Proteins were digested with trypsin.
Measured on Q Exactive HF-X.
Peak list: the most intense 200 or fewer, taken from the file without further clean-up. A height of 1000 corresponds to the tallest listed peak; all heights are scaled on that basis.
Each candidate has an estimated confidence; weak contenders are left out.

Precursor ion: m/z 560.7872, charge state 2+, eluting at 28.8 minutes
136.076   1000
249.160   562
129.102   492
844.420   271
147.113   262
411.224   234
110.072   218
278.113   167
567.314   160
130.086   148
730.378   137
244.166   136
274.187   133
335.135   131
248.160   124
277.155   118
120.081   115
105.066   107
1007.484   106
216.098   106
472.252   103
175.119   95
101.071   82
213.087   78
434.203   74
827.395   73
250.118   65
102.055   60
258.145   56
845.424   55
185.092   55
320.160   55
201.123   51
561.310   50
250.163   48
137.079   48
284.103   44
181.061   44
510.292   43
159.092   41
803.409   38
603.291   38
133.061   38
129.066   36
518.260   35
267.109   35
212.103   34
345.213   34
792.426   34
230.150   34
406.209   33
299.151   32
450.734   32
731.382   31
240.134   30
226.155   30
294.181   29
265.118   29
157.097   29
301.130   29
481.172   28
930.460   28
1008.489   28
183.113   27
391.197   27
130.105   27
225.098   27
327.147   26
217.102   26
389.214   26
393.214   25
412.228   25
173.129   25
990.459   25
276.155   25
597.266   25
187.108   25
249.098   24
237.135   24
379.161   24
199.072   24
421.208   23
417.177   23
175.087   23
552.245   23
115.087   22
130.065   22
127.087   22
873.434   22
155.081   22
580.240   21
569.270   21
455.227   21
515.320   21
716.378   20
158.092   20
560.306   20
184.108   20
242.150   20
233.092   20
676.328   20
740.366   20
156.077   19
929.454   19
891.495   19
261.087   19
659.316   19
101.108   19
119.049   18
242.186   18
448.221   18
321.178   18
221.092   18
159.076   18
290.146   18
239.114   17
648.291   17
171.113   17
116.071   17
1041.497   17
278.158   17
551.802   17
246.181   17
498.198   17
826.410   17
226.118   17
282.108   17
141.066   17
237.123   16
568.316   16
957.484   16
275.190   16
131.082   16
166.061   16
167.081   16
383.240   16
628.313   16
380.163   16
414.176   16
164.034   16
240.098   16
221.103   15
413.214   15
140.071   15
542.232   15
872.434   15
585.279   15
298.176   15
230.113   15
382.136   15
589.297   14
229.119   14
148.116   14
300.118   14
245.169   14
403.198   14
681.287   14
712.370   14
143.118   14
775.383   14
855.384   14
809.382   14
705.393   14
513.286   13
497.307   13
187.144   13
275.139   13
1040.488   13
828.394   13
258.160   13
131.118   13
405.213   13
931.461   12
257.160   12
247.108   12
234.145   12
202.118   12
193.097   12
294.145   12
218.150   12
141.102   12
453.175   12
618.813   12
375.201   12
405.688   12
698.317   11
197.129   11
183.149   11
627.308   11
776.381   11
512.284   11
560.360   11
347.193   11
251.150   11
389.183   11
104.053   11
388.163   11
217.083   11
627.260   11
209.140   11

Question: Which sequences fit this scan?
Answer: LYNYGVYTK (almost certain, 99%)

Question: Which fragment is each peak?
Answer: y1+ at 147.113, y2+ at 248.160, y3+ at 411.224, y4+ at 510.292, y5+ at 567.314, y6+ at 730.378, y7+ at 844.420, y8+ at 1007.484, b2+ at 277.155, b3+ at 391.197, y1-H2O+ at 129.102, y1-NH3+ at 130.086, y2-H2O+ at 230.150, y3-H2O+ at 393.214, y6-H2O+ at 712.370, y7-H2O+ at 826.410, y7-NH3+ at 827.395, y8-NH3+ at 990.459, a2+ at 249.160, int. GV at 157.097, int. YG-CO at 193.097, int. YG at 221.092, int. YT-CO at 237.123, int. YT-H2O at 247.108, int. YN-CO at 250.118, int. YT at 265.118, int. YN at 278.113, int. YGV at 320.160, int. NYG at 335.135, int. GVYT at 421.208, int. NYGV at 434.203, int. YNYG at 498.198, Imm-K at 101.108, Imm-Y at 136.076, y1-H2O+ isotope at 130.105, Imm-Y isotope at 137.079, y1+ isotope at 148.116, a2+ isotope at 250.163, b2+ isotope at 278.158, y3+ isotope at 412.228, y5+ isotope at 568.316, y6+ isotope at 731.382, y7-NH3+ isotope at 828.394, y7+ isotope at 845.424, y8+ isotope at 1008.489

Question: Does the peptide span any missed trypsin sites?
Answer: None present.

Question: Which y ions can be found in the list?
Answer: y1, y2, y3, y4, y5, y6, y7 and y8.

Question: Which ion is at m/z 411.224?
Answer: The ion observed at m/z 411.224 is y3+. It represents the last 3 residues (YTK), charge 1+.

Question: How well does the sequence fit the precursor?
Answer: The error is -0.2 ppm, given a calculated m/z of 560.7873.